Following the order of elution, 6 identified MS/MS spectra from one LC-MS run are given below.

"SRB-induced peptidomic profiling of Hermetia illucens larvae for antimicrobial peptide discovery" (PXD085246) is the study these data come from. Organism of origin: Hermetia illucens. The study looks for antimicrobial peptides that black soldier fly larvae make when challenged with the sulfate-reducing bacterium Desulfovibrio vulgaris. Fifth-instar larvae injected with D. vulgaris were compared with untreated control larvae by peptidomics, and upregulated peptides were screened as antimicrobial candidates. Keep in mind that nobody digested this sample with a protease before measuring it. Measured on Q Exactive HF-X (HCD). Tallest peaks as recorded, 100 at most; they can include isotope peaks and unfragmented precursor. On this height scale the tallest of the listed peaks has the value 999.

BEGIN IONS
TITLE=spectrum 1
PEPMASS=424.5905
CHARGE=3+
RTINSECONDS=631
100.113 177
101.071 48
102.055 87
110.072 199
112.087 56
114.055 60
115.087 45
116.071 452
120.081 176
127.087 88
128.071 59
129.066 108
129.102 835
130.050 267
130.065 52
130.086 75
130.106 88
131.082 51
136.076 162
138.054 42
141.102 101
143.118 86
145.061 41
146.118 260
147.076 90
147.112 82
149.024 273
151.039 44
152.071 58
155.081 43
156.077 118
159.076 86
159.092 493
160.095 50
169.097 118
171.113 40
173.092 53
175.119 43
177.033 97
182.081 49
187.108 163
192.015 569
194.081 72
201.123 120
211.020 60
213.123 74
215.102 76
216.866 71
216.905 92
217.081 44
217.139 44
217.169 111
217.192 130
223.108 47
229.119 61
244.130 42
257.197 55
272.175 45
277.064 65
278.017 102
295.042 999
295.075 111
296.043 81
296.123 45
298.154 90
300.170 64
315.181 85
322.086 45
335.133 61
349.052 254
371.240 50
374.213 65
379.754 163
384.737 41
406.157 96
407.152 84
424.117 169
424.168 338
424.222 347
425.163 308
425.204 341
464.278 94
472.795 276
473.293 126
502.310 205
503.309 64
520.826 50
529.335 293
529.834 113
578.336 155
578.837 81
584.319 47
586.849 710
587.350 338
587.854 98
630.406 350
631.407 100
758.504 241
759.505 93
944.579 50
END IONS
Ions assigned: 101.071 (immonium Q), 112.087 (immonium R-17), 129.066 (y1-18), 130.050 (y1-17), 147.076 (y1), 159.092 (immonium W), 160.095 (immonium W iso1), 187.108 (a2), 215.102 (b2), 371.240 (y6-17^2+), 374.213 (y3), 379.754 (y6^2+), 464.278 (y7-17^2+), 472.795 (y7^2+), 473.293 (y7^2+ iso1), 502.310 (y4), 503.309 (y4 iso1), 520.826 (y8-17^2+), 529.335 (y8^2+), 529.834 (y8^2+ iso1), 578.336 (y9-17^2+), 578.837 (y9-17^2+ iso1), 586.849 (y9^2+), 587.350 (y9^2+ iso1), 587.854 (y9^2+ iso2), 630.406 (y5), 631.407 (y5 iso1), 758.504 (y6), 759.505 (y6 iso1), 944.579 (y7)
ID: VDLWKKKRAQ
P(correct): 0.99
Modified residues: none
Intensity explained: 34%
Bonds covered: 8 of 9

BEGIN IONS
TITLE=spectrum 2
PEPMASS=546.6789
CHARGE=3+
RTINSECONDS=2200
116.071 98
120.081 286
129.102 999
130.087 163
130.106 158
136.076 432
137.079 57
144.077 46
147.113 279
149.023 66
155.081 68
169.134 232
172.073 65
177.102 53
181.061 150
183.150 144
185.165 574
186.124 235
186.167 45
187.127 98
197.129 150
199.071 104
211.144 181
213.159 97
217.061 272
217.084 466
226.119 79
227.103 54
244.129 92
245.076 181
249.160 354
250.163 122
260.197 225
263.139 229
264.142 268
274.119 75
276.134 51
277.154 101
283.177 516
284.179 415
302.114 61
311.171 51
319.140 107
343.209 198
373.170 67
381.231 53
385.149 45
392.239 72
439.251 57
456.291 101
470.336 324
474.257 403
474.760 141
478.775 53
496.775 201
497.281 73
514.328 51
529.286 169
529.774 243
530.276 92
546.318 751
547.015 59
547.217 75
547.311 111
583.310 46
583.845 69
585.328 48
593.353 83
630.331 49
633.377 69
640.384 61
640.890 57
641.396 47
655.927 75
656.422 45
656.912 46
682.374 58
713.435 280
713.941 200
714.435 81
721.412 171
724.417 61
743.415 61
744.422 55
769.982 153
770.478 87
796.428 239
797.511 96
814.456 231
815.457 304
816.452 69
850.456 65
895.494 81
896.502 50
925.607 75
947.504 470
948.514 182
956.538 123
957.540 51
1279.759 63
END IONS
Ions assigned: 129.102 (y1-18), 130.087 (y1-17), 130.106 (y1-18 iso1), 147.113 (y1), 185.165 (a2), 186.167 (a2 iso1), 213.159 (b2), 260.197 (y2), 373.170 (int. DKE), 439.251 (b4-17), 456.291 (b4), 470.336 (y4), 478.775 (b8^2+), 585.328 (b5), 633.377 (b11^2+), 655.927 (y11^2+), 656.422 (y11^2+ iso1), 713.435 (y12^2+), 713.941 (y12^2+ iso1), 769.982 (y13^2+), 770.478 (y13^2+ iso1), 797.511 (y7), 925.607 (y8), 956.538 (b8), 957.540 (b8 iso1)
ID: VIDKEKKDVIPILK
P(correct): 0.99
Modified residues: none
Intensity explained: 28%
Bonds covered: 12 of 13

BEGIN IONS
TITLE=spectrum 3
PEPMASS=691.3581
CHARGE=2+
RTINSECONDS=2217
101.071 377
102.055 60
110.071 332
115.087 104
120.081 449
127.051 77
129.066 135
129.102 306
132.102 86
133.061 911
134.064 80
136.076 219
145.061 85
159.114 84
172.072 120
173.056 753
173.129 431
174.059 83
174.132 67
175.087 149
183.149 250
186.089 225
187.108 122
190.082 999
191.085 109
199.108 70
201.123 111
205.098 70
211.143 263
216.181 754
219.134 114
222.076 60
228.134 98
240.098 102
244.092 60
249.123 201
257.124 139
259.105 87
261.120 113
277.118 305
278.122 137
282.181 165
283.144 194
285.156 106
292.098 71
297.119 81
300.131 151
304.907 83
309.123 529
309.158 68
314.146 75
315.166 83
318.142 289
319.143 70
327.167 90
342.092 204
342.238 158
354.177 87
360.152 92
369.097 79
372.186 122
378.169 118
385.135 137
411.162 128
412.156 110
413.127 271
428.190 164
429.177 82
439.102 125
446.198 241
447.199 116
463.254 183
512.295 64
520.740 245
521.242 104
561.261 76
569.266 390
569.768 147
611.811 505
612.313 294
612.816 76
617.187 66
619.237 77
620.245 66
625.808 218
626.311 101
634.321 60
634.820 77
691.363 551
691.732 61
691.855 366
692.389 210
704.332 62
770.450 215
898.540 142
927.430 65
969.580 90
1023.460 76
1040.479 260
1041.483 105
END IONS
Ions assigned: 101.071 (immonium Q), 132.102 (y1), 342.092 (b3), 342.238 (y3), 385.135 (a4), 413.127 (b4), 512.295 (y10-17^2+), 520.740 (b10^2+), 521.242 (b10^2+ iso1), 569.266 (b11^2+), 569.768 (b11^2+ iso1), 625.808 (b12^2+), 626.311 (b12^2+ iso1), 770.450 (y7), 898.540 (y8), 969.580 (y9), 1040.479 (b10), 1041.483 (b10 iso1)
ID: [-17.0265]-QDDAAKARSNPLL
P(correct): 0.99
Modified residues: cyclisation to pyroglutamate on the N-terminus
Intensity explained: 18%
Bonds covered: 7 of 12

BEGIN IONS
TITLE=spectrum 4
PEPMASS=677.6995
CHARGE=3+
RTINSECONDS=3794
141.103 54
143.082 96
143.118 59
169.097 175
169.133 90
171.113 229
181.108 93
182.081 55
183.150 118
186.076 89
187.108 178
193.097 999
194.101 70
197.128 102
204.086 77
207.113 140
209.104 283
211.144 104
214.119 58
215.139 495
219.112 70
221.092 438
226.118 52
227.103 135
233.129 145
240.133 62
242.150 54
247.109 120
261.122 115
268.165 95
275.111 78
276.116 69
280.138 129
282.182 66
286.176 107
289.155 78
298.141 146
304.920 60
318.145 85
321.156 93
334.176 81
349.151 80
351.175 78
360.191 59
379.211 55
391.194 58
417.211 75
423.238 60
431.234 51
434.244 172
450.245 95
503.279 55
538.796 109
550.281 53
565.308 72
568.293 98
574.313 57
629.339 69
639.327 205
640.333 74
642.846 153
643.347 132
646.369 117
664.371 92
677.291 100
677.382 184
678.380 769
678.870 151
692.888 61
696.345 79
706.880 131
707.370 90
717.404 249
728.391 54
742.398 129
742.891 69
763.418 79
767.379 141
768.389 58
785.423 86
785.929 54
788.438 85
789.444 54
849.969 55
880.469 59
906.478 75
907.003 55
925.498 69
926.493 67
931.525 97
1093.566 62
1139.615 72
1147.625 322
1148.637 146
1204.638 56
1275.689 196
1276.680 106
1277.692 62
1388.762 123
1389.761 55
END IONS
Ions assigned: 193.097 (a2), 194.101 (a2 iso1), 197.128 (y2-18), 215.139 (y2), 221.092 (b2), 226.118 (int. GAP), 240.133 (int. APA), 242.150 (int. LGA), 268.165 (y3-18), 280.138 (int. AAH), 286.176 (y3), 318.145 (int. PYG), 334.176 (b3), 351.175 (int. AAHA), 379.211 (int. GLHA), 391.194 (b4), 423.238 (y4), 565.308 (y6), 639.327 (int. PYGLHA), 640.333 (int. PYGLHA iso1), 664.371 (y7), 785.423 (y16^2+), 785.929 (y16^2+ iso1), 931.525 (y10), 1139.615 (y12)
ID: GYLGAPYGLHAPAVVAAHAPV
P(correct): 0.99
Modified residues: none
Intensity explained: 31%
Bonds covered: 11 of 20

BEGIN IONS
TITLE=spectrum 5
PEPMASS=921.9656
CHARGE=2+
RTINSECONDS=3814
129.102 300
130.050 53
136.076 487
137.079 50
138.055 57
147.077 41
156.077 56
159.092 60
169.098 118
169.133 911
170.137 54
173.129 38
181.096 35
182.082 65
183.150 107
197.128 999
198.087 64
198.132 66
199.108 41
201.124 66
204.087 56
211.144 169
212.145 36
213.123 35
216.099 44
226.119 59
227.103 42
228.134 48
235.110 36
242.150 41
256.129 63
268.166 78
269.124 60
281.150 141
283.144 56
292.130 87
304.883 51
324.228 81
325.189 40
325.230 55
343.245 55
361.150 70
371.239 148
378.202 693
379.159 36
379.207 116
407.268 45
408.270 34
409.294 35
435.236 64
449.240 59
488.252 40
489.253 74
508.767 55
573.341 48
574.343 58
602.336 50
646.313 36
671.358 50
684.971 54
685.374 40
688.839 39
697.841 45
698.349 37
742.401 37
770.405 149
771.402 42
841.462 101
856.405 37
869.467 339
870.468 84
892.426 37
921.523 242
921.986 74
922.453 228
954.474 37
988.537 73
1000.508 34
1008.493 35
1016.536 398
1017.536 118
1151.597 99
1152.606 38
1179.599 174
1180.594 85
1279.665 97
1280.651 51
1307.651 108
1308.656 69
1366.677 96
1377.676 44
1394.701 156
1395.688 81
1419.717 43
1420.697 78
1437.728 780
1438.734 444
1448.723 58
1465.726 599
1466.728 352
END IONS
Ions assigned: 136.076 (immonium Y), 137.079 (immonium Y iso1), 182.082 (y1), 256.129 (int. SAP), 268.166 (int. APV), 269.124 (int. PNG), 281.150 (y2), 325.189 (int. IPN), 343.245 (a3), 361.150 (int. YQS-18), 371.239 (b3), 378.202 (y3), 379.159 (int. YQS), 379.207 (y3 iso1), 435.236 (b8^2+), 449.240 (y4), 508.767 (b9^2+), 646.313 (y6-18), 688.839 (b12-18^2+), 697.841 (b12^2+), 698.349 (b12^2+ iso1), 742.401 (a7), 770.405 (b7), 771.402 (b7 iso1), 869.467 (b8), 870.468 (b8 iso1), 988.537 (a9), 1016.536 (b9), 1017.536 (b9 iso1), 1151.597 (a10), 1152.606 (a10 iso1), 1179.599 (b10), 1180.594 (b10 iso1), 1279.665 (a11), 1307.651 (b11), 1308.656 (b11 iso1), 1377.676 (b12-17), 1394.701 (b12), 1437.728 (a13), 1438.734 (a13 iso1), 1465.726 (b13), 1466.728 (b13 iso1)
ID: RTIPNGMVFYQSAPVY
P(correct): 0.99
Modified residues: none
Intensity explained: 54%
Bonds covered: 10 of 15

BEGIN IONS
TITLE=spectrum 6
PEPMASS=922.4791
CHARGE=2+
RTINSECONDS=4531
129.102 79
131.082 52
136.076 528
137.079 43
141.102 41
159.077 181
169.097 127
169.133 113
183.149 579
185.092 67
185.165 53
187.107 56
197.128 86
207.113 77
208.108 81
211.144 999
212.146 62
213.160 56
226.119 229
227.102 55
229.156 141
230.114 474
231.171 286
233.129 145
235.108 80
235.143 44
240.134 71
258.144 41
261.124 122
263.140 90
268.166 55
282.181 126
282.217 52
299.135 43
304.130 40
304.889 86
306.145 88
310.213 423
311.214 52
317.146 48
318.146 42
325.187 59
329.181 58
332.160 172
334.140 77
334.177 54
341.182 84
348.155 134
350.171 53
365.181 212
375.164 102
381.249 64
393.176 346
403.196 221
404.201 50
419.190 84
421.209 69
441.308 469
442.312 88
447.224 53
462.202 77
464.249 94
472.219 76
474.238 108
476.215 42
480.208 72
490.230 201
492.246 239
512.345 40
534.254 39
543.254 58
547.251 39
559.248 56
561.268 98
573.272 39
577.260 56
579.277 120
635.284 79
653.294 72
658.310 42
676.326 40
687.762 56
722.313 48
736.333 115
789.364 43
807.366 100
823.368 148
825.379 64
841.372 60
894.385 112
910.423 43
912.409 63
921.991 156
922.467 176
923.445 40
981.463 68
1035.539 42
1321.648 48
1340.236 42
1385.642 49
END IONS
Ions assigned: 131.082 (a2), 136.076 (immonium Y), 137.079 (immonium Y iso1), 159.077 (b2), 213.160 (y2-18), 230.114 (b3), 231.171 (y2), 282.181 (int. APL), 306.145 (int. AAY), 310.213 (int. PLV), 311.214 (int. PLV iso1), 332.160 (int. PYA), 334.177 (int. AYV), 348.155 (int. SPY), 350.171 (int. YVS), 365.181 (a4), 375.164 (b4-18), 381.249 (int. APLV), 393.176 (b4), 403.196 (int. PYAA), 404.201 (int. PYAA iso1), 419.190 (int. SPYA), 421.209 (int. AYVS), 441.308 (y4), 442.312 (y4 iso1), 447.224 (int. YVSP), 464.249 (a5), 474.238 (b5-18), 490.230 (int. PYAAS), 492.246 (b5), 512.345 (y5), 561.268 (b6-18), 579.277 (b6), 653.294 (int. PYAASY), 676.326 (b7), 910.423 (b9), 981.463 (b10), 1385.642 (b14-18)
ID: SAAYVSPYAASYTAPLVL
P(correct): 0.99
Modified residues: none
Intensity explained: 48%
Bonds covered: 11 of 17